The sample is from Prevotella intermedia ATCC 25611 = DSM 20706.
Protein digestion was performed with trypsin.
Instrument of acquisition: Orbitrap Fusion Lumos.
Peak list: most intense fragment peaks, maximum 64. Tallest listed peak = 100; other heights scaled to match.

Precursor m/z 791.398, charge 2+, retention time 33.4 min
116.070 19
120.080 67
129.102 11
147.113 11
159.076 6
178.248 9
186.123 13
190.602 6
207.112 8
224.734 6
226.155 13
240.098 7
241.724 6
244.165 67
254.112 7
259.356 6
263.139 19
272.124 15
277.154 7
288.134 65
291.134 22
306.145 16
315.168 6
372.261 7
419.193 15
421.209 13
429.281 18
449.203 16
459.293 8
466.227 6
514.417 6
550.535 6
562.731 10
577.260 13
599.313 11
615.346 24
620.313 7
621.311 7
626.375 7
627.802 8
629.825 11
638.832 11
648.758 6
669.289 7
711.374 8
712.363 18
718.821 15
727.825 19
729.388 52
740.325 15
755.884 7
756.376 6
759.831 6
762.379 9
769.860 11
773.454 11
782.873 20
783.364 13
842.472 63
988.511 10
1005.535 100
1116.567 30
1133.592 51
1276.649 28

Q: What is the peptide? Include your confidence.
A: ASFE[+14.0157]QYLNGEGKPK
Estimated confidence: highly likely, 90%

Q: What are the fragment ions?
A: immonium F at 120.080, y1-H2O at 129.102, y1 at 147.113, b2 at 159.076, int(GK) at 186.123, y2-H2O at 226.155, y2 at 244.165, int(E[+14.0157]Q-H2O) at 254.112, int(FE[+14.0157]-CO) at 263.139, int(E[+14.0157]Q) at 272.124, int(YL) at 277.154, b3-H2O at 288.134, int(FE[+14.0157]) at 291.134, b3 at 306.145, int(EGK) at 315.168, y3 at 372.261, int(FE[+14.0157]Q) at 419.193, a4 at 421.209, y4 at 429.281, b4 at 449.203, b5 at 577.260, y6 at 615.346, y11-H2O^2+ at 629.825, y11^2+ at 638.832, y7-H2O at 711.374, y12^2+ at 712.363, y7 at 729.388, b6 at 740.325, y13^2+ at 755.884, y8 at 842.472, y9-NH3 at 988.511, y9 at 1005.535, y10-NH3 at 1116.567, y10 at 1133.592, y11 at 1276.649

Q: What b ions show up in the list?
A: b2, b3, b4, b5 and b6.